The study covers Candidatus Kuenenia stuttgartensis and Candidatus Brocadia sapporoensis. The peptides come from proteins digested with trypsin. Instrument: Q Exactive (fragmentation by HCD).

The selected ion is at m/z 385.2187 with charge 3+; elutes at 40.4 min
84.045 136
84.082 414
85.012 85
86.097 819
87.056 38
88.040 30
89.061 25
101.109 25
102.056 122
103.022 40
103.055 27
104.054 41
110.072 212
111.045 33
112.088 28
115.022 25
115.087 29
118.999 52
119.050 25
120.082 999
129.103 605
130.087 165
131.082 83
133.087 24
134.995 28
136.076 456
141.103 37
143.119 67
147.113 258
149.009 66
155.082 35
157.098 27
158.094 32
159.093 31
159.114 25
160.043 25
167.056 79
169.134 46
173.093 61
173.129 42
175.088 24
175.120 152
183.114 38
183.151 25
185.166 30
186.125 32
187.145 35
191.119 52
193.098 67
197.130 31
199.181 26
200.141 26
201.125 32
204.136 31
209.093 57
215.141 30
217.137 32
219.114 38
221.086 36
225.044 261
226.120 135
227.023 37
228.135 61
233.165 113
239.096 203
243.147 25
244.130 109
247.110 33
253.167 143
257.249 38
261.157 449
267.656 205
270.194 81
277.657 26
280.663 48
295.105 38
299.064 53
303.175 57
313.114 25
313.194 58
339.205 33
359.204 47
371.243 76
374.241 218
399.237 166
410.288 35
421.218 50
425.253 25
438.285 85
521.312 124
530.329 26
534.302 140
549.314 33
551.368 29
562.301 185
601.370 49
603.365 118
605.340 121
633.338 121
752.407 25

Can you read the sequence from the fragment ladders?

The precursor m/z of 385.2187 at charge 3+ translates to a neutral mass of 1152.634 Da.

The y ladder begins at 19.018 (water plus a proton) and is read from the C-terminus:
y1 147.113: +128.095 = K
y2 261.157: +114.044 = N
y3 374.241: +113.084 = L/I
y4 521.312: +147.071 = F
MH+ exceeds the last y ion by 632.33, corresponding to an unread stretch

b-ion ladder, read starting at the N-terminus, from a single proton (1.007):
b2 270.194: +269.187 = possibly L/I + R (order not shown)
b3 399.237: +129.043 = E
b4 562.301: +163.064 = Y
b5 633.338: +71.037 = A

Partial sequence: [269.187]EYAFLNK. Any L could be I.

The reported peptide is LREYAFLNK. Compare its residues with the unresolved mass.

LR accounts for the 269.187 gap (calc. 269.185).
Calculated mass 1152.629 Da; observed 1152.634 Da.

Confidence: very strong
Peak annotations:
ion	m/z
imm E-H2O	84.045
imm K-NH3	84.082
imm L/I	86.097
imm N	87.056
imm K	101.109
imm E	102.056
imm R-NH3	112.088
imm F	120.082
y1-H2O	129.103
y1-NH3	130.087
y2++	131.082
imm Y	136.076
y1	147.113
b3-H2O++	191.119
internal LN-CO	200.141
internal AF	219.114
internal LN	228.135
y2-H2O	243.147
y2-NH3	244.130
b2-NH3	253.167
y2	261.157
b2	270.194
a3	371.243
y3	374.241
b3	399.237
y4	521.312
a4	534.302
b4	562.301
a5	605.340
b5	633.338